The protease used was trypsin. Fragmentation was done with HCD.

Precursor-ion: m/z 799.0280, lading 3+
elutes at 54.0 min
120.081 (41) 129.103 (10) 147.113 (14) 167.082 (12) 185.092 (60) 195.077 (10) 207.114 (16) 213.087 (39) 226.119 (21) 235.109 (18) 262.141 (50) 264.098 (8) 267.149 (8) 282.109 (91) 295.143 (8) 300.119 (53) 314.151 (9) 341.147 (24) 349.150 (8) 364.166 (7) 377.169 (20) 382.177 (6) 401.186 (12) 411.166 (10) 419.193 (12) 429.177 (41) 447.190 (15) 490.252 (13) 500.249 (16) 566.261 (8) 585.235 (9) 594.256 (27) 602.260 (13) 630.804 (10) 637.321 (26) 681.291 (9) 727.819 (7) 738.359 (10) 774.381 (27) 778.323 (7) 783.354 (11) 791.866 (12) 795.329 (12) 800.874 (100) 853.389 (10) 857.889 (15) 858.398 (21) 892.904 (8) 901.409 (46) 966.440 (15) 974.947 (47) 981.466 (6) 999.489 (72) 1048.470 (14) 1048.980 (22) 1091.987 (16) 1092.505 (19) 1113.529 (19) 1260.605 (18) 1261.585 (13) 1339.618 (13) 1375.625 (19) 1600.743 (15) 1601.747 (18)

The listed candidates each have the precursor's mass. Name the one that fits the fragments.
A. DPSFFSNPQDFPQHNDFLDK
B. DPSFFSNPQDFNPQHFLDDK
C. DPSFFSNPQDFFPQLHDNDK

B - DPSFFSNPQDFNPQHFLDDK. Ion types: b and y; matched: 20 for A, 25 for B and 19 for C.

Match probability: 0.99
Marked peaks:
120.081 Imm-F
129.103 y1-H2O
147.113 y1
185.092 a2
195.077 b2-H2O
207.114 internal SF-CO
213.087 b2
226.119 internal PQ
235.109 internal SF
262.141 y2
267.149 internal FF-CO
282.109 b3-H2O
295.143 internal FF
300.119 b3
341.147 internal PQD
349.150 internal FSN
364.166 internal SFF-H2O
377.169 y3
382.177 internal SFF
419.193 a4
429.177 b4-H2O
447.190 b4
490.252 y4
500.249 y8++
566.261 a5
594.256 b5
602.260 internal PQDFN
630.804 y10++
637.321 y5
681.291 b6
738.359 internal PQHFLD
774.381 y6
791.866 y13-H2O++
795.329 b7
800.874 y13++
857.889 y14++
858.398 y14++ iso1
892.904 y15-NH3++
901.409 y15++
966.440 y16-NH3++
974.947 y16++
981.466 y8-H2O
999.489 y8
1048.470 y17++
1048.980 y17++ iso1
1091.987 y18++
1113.529 y9
1260.605 y10
1375.625 y11
1600.743 y13
1601.747 y13 iso1